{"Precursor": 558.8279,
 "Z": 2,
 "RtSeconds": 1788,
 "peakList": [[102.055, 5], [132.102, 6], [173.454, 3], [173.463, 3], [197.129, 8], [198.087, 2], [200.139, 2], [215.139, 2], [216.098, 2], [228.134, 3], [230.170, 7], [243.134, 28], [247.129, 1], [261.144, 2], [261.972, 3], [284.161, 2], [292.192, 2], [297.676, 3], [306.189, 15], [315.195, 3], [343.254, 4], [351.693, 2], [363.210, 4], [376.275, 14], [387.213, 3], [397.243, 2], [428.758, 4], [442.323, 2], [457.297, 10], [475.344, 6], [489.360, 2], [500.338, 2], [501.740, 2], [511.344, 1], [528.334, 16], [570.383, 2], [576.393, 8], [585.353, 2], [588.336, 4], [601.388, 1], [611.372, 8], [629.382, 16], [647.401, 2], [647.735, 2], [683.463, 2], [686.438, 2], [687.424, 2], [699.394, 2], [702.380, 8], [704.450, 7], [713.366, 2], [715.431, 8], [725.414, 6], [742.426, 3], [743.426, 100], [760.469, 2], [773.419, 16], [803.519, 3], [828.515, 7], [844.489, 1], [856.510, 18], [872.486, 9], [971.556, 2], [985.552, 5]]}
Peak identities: {"102.055": "immonium E", "132.102": "y1", "198.087": "int TN-H2O", "200.139": "int NI-CO", "216.098": "int TN", "228.134": "int NI", "230.170": "cleaved tag", "243.134": "y2-H2O", "261.144": "y2", "343.254": "b1", "457.297": "b2", "500.338": "a3", "528.334": "b3", "601.388": "a4", "611.372": "b4-H2O", "629.382": "b4", "715.431": "a5", "725.414": "b5-H2O", "743.426": "b5", "828.515": "a6", "856.510": "b6", "985.552": "b7"}
Top hit: (tmt)-LNATNIEL, confident, 99%
PTMs: a TMT 6/10/11-plex tag on the N-terminus; Theoretical neutral mass: 1115.6389 Da; Error: +2.1 ppm; Share of listed intensity explained: 61%; Backbone bonds with an ion: 7 of 7; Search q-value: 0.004; Protein: Proteasome subunit alpha type-5 (PSMA5, P28066); Species: Homo sapiens; Termini: one end was not made by the enzyme; Residues the ladder does not order: none

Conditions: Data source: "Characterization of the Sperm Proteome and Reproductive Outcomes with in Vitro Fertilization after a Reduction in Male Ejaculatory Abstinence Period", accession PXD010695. Source species: Homo sapiens. For digestion, trypsin was used. Acquisition: HCD on Orbitrap Fusion.